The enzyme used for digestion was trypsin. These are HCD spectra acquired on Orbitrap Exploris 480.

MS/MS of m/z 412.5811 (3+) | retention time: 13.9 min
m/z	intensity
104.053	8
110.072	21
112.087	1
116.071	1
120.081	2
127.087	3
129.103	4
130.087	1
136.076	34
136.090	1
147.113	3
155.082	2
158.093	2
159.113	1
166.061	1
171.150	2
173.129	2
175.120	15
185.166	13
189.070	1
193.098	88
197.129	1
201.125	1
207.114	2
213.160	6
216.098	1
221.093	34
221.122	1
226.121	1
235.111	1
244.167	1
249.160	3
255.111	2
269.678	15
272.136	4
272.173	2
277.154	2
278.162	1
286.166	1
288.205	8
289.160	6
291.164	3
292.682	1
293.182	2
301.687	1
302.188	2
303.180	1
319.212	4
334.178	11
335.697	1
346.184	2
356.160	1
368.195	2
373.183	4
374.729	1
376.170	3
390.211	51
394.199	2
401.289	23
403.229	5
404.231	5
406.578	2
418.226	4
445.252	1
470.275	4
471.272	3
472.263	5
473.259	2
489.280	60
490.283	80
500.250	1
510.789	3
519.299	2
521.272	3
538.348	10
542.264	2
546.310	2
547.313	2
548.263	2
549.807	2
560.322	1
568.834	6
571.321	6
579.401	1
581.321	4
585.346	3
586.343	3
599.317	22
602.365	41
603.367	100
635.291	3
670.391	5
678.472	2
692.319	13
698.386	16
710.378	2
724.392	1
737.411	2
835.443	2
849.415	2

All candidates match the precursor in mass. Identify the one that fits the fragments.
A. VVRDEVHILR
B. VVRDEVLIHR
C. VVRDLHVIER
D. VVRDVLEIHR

A fits best.

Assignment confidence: confident
Interpreted peaks: y(1) = 175.120; y(2) = 288.205; y(3) = 401.289; y(4) = 538.348; y(4)(2+) = 269.678; y(5)(2+) = 319.212; y(8)(2+) = 519.299; y(9)(2+) = 568.834; b(4) = 470.275; b(5) = 599.317; b(6) = 698.386; b(7) = 835.443; b(7)(2+) = 418.226; y(1)-NH3 = 158.093; y(6)-H2O(2+) = 374.729; y(8)-NH3(2+) = 510.789; y(9)-NH3(2+) = 560.322; a(2) = 171.150; a(5) = 571.321; a(6) = 670.391; precursor-H2O(3+) = 406.578; H immonium = 110.072; R-NH3 immonium = 112.087